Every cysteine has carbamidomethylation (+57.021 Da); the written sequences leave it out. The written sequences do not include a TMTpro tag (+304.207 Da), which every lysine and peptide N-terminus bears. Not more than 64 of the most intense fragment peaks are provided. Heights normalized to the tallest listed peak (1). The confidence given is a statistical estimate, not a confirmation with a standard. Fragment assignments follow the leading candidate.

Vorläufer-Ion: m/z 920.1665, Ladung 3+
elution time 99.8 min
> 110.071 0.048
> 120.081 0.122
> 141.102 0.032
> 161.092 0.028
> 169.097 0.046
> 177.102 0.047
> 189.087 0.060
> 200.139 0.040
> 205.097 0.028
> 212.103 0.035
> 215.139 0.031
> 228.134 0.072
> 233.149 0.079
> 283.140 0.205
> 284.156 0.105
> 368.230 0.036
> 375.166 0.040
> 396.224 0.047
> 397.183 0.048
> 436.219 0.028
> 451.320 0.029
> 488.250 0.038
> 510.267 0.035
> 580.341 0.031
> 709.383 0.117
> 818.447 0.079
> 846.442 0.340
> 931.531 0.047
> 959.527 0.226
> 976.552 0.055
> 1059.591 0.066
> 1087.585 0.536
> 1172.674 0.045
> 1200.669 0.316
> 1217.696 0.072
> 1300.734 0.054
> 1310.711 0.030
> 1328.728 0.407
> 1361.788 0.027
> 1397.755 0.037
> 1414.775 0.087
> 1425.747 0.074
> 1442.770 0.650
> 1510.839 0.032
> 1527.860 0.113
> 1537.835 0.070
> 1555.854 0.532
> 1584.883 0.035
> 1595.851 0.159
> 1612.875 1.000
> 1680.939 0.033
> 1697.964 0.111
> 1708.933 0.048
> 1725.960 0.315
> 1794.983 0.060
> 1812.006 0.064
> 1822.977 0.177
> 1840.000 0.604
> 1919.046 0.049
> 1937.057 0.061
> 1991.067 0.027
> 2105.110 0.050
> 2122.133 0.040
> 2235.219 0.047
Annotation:
ion	m/z
y2 +TL	233.149
b2 +FQ	580.341
b3 +E	709.383
b4 +H	846.442
b5 +L	959.527
b6 +Q	1087.585
b7 +L	1200.669
b8 +Q	1328.728
b9 +N	1442.770
b10 +L	1555.854
b11 +G	1612.875
b12 +I	1725.960
b13 +N	1840.000
b14 +P	1937.057
b16 +AN	2122.133
b17 +I	2235.219
y2-H2O	215.139
b8-H2O	1310.711
b9-NH3	1425.747
b10-H2O	1537.835
b11-NH3	1595.851
b12-NH3	1708.933
b13-NH3	1822.977
b14-H2O	1919.046
b15-NH3	1991.067
b16-NH3	2105.110
a4	818.447
a5	931.531
a6	1059.591
a7	1172.674
a8	1300.734
a9	1414.775
a10	1527.860
a11	1584.883
a12	1697.964
a13	1812.006
internal PA-CO	141.102
internal ST-CO	161.092
internal PA	169.097
internal GF-CO	177.102
internal ST	189.087
internal NL-CO	200.139
internal GF	205.097
internal NP	212.103
internal NL	228.134
internal NPA	283.140
internal INPA	396.224
internal NPAN	397.183
Imm-H	110.071
Imm-F	120.081
ID: FQEHLQLQNLGINPANIGFSTL [0.98]
Modified residues: only the fixed ones; Elemental formula: C119[13C]7H197N31[15N]2O36; Bonds covered: 16 of 21; Protein match: Clathrin heavy chain 1 (Cltc, P11442); Organism: Rattus norvegicus

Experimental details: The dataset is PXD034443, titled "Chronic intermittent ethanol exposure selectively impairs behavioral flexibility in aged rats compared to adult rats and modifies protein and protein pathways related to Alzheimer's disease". The material is from Rattus norvegicus. Sample details: material: hippocampus; time: aged (70 weeks old at start); tmt mix: ethanol gavage and water gavage rats; fraction: 12. Digestion was done with trypsin. MS used: Q Exactive HF.